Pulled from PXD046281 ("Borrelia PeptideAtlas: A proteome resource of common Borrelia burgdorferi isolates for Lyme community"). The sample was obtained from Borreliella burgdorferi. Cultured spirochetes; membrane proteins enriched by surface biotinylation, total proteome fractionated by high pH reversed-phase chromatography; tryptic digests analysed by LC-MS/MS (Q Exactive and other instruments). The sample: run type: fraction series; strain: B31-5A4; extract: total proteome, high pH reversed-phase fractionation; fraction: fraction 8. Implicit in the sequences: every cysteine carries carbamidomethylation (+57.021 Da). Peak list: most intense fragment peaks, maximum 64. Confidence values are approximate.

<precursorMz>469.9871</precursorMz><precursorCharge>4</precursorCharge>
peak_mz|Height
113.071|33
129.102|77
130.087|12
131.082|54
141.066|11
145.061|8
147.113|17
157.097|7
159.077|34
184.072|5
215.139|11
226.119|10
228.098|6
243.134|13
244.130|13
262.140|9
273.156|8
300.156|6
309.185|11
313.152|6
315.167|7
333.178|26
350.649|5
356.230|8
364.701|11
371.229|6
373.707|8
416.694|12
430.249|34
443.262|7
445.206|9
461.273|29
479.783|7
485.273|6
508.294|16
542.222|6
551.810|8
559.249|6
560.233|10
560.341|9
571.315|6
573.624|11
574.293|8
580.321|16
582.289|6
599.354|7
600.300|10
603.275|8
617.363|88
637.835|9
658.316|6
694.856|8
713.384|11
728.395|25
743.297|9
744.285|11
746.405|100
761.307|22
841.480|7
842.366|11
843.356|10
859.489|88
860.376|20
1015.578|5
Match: GTSDKNN(+0.98)GSGVLEGVKADK [0.98]
Calculated monoisotopic mass: 1875.9174 Da
Precursor mass error: +1.0 ppm
Intensity explained: 79%
Backbone bonds with an ion: 15 of 18
Source protein: Outer surface protein A (ospA, Q09087)
Taxon: Borreliella burgdorferi
Observed mass: 1875.919 Da
Order not shown by the fragments: G1-T2, S3-K5
Peak assignments: 129.102 y1-H2O | 130.087 y1-NH3 | 131.082 a2 | 141.066 b2-H2O | 145.061 internal GS | 147.113 y1 | 157.097 internal GV | 159.077 b2 | 215.139 internal LE-CO | 228.098 b3-H2O | 243.134 internal LE | 244.130 y2-H2O | 262.140 y2 | 300.156 internal LEG | 309.185 y6²⁺ | 315.167 y3-H2O | 333.178 y3 | 350.649 b7-H2O²⁺ | 356.230 internal GVKA | 364.701 y7-H2O²⁺ | 373.707 y7²⁺ | 430.249 y8²⁺ | 443.262 y4-H2O | 445.206 internal SDKN | 461.273 y4 | 479.783 y9²⁺ | 508.294 y10²⁺ | 551.810 y11²⁺ | 560.341 y5 | 571.315 y12-H2O²⁺ | 573.624 y17³⁺ | 580.321 y12²⁺ | 599.354 y6-H2O | 603.275 b6 | 617.363 y6 | 637.835 y13²⁺ | 694.856 y14²⁺ | 728.395 y7-H2O | 746.405 y7 | 841.480 y8-H2O | 859.489 y8 | 1015.578 y10